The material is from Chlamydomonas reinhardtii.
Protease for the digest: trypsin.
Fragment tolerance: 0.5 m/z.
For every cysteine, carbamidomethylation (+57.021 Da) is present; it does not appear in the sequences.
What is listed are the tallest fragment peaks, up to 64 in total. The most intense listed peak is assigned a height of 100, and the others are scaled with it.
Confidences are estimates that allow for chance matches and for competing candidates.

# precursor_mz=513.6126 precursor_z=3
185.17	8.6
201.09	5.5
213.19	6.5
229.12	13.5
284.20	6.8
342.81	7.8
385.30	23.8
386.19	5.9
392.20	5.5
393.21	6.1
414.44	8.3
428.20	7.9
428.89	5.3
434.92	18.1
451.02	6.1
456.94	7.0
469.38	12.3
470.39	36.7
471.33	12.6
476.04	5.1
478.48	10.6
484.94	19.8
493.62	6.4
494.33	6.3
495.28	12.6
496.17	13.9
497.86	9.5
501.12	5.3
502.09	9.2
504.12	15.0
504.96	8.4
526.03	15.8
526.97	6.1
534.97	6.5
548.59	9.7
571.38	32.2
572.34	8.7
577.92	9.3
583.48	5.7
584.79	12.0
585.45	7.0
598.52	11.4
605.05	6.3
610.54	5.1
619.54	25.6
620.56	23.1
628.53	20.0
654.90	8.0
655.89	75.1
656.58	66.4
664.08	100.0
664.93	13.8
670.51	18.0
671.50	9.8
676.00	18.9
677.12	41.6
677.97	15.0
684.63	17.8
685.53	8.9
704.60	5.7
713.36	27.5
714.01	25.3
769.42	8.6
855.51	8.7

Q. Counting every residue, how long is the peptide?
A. Peptide length = 14 residues.

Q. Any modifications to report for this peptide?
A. No modifications to list.

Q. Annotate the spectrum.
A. 385.30: y3 +PIR, 571.38: y5 +GE, 684.63: y6 +L, 342.81: y6^2, 584.79: y10^2, 655.89: y12^2 +AA, 713.36: y13^2 +D, 229.12: b2 +LD, 855.51: b8, 428.20: b8^2, 484.94: b9^2 +L, 577.92: b11^2 +GE, 201.09: a2, 386.19: y3 M+1, 572.34: y5 M+1, 685.53: y6 M+1

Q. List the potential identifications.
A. LDAASHLFLGEPIR (confidence 0.99)

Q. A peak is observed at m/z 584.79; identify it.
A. Ion: y10^2. m/z: 584.79. Corresponds to the last 10 residues (SHLFLGEPIR), charge 2+.

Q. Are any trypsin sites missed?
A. Zero.

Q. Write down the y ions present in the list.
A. y3, y5, y6, y10, y12 and y13.

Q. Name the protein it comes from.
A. Large ribosomal subunit protein bL9c (CHLRE_06g307950v5, A0A2K3DRF9), residues 223 to 236.